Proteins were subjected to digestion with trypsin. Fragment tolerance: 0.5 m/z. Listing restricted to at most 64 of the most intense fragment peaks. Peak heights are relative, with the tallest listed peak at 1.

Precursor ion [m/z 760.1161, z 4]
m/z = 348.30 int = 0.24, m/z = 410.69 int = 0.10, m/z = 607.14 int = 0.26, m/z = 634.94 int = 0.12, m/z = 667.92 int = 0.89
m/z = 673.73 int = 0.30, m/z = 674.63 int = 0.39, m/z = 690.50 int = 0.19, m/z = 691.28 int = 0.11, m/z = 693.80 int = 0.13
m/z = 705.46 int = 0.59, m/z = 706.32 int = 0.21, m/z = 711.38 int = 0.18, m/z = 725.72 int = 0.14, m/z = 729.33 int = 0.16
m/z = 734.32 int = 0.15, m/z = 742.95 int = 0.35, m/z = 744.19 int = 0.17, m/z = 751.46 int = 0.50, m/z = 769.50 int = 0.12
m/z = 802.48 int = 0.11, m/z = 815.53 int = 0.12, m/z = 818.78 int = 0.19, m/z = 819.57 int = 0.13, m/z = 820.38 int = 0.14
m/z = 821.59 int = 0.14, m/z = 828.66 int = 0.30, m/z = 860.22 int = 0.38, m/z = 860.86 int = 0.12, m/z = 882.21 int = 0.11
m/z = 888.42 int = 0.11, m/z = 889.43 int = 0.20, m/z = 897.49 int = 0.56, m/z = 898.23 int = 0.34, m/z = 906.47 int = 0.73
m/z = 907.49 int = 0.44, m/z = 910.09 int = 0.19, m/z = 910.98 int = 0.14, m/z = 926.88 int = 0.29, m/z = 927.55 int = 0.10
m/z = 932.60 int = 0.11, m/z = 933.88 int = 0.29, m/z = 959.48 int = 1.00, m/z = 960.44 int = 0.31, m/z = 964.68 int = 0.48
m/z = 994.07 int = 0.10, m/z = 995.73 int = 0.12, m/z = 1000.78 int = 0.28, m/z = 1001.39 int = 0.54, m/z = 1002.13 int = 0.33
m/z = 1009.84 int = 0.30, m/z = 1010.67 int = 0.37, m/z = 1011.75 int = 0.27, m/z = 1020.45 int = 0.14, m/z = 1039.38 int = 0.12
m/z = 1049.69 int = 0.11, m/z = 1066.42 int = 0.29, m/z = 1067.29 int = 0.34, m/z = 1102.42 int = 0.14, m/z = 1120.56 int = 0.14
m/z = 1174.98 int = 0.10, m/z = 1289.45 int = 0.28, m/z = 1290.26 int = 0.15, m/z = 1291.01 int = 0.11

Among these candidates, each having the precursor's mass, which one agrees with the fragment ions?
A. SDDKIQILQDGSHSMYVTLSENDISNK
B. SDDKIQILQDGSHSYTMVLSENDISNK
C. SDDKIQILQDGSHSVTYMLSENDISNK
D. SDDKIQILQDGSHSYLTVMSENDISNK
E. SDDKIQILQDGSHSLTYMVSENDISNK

A, peptide SDDKIQILQDGSHSMYVTLSENDISNK.

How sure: almost certain
Explained peaks: 348.30 (y3+), 607.14 (b16+++ or b11++), 690.50 (y6+), 828.66 (b15++), 888.42 (y8-H2O+), 889.43 (y8-NH3+), 897.49 (b24+++), 906.47 (y8+), 907.49 (y8+ iso1), 910.09 (b16++), 959.48 (b17++), 964.68 (b26+++), 1009.84 (b18++), 1066.42 (b19++), 1120.56 (y10+), 1174.98 (b21++), 1289.45 (b23++)